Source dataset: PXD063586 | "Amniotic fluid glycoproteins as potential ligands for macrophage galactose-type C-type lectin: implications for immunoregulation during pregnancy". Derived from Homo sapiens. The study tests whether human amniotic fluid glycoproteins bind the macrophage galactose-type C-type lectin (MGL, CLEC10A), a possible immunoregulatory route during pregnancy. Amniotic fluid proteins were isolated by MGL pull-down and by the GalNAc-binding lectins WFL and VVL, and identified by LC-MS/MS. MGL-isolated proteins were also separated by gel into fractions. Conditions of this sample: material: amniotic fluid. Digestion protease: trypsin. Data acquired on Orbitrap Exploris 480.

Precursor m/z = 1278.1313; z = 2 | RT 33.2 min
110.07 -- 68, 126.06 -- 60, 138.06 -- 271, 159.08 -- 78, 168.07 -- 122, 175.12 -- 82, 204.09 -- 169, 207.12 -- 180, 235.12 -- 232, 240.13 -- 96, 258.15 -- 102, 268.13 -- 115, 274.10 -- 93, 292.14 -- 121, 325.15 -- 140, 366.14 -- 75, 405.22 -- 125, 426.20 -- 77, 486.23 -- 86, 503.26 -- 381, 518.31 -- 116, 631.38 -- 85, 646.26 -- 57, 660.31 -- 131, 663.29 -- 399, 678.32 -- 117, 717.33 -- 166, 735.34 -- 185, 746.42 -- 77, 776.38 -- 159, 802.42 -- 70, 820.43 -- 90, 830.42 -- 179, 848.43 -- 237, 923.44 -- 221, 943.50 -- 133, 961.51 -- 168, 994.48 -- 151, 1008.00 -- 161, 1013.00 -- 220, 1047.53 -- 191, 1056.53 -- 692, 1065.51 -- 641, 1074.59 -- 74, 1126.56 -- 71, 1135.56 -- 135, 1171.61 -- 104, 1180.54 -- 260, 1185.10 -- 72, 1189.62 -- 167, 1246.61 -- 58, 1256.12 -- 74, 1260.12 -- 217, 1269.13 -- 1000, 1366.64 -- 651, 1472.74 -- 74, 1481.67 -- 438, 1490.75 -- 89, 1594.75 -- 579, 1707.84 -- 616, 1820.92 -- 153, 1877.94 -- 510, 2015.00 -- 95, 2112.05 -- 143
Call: E[+57.0215]VGTPHGIILDSVDAAFIC[+57.0215]PGSSR
Probability: 80%
Other contenders: [+57.0215]-EVGTPHGIILDSVDAAFIC[+57.0215]PGSSR, 10%
Measured neutral mass: 2554.248 Da
Fragment annotation (first sequence):
110.07 -- 68 imm. H, 126.06 -- 60 ?, 138.06 -- 271 ?, 159.08 -- 78 a1, 168.07 -- 122 ?, 175.12 -- 82 y1, 204.09 -- 169 ?, 207.12 -- 180 PH-28 internal, 235.12 -- 232 PH internal, 240.13 -- 96 ?, 258.15 -- 102 a2, 268.13 -- 115 b2-18, 274.10 -- 93 ?, 292.14 -- 121 ?, 325.15 -- 140 b3-18, 366.14 -- 75 ?, 405.22 -- 125 PHGI internal, 426.20 -- 77 b4-18, 486.23 -- 86 y5-17, 503.26 -- 381 y5, 518.31 -- 116 PHGII internal, 631.38 -- 85 ?, 646.26 -- 57 y6-17, 660.31 -- 131 b6-18, 663.29 -- 399 y6, 678.32 -- 117 b6, 717.33 -- 166 b7-18, 735.34 -- 185 b7, 746.42 -- 77 ?, 776.38 -- 159 y7, 802.42 -- 70 ?, 820.43 -- 90 a8, 830.42 -- 179 b8-18, 848.43 -- 237 b8, 923.44 -- 221 y8, 943.50 -- 133 b9-18, 961.51 -- 168 b9, 994.48 -- 151 y9, 1008.00 -- 161 y19^2, 1013.00 -- 220 ?, 1047.53 -- 191 y20-18^2, 1056.53 -- 692 y20^2, 1065.51 -- 641 y10, 1074.59 -- 74 b10, 1126.56 -- 71 y22-18^2, 1135.56 -- 135 y22^2, 1171.61 -- 104 b11-18, 1180.54 -- 260 y11, 1185.10 -- 72 y23^2, 1189.62 -- 167 b11, 1246.61 -- 58 ?, 1256.12 -- 74 ?, 1260.12 -- 217 ?, 1269.13 -- 1000 precursor-18^2, 1366.64 -- 651 y13, 1472.74 -- 74 b14-18, 1481.67 -- 438 y14, 1490.75 -- 89 b14, 1594.75 -- 579 y15, 1707.84 -- 616 y16, 1820.92 -- 153 y17, 1877.94 -- 510 y18, 2015.00 -- 95 y19, 2112.05 -- 143 y20